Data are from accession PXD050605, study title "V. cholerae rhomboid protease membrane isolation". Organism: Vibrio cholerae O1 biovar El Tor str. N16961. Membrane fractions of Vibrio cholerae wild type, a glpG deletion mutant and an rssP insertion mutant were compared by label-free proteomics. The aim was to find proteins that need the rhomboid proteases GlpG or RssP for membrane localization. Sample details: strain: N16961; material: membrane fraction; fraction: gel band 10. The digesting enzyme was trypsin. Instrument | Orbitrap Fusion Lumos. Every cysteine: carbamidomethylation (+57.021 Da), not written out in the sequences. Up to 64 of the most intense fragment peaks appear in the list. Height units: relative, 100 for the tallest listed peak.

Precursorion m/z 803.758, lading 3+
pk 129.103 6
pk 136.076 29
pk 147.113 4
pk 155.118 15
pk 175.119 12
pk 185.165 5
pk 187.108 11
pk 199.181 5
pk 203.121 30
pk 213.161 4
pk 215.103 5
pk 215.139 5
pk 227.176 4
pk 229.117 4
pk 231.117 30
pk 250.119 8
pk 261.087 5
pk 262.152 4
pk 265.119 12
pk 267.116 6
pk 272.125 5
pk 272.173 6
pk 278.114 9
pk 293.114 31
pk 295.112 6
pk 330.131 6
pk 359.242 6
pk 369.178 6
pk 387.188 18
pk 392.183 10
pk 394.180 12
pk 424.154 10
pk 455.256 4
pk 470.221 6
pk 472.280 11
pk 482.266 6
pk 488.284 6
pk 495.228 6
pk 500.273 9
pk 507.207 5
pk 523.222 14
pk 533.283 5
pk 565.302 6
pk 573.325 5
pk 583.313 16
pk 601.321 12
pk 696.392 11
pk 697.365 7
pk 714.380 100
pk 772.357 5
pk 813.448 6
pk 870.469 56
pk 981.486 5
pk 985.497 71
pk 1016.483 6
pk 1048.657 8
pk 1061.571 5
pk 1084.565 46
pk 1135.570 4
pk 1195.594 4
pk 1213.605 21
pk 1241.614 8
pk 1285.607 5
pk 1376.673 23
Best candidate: VGTTGAIQPHVNVGDMIVTTGSVR - 0.60; none of these - 0.40
Annotated peaks:
m/z 175.119: y1
m/z 129.103: a2
m/z 482.266: y9++
m/z 1061.571: b11
m/z 1135.570: y11
Probable second peptide in the scan: VMYEVDGVPEELAR/2 at m/z 803.89, with b2 231.117, y3 359.242, b3 394.180, y4 488.284, b4 523.222, y6 714.380, y7 813.448, y8 870.469, y9 985.497, y10 1084.565, y11 1213.605, y12 1376.673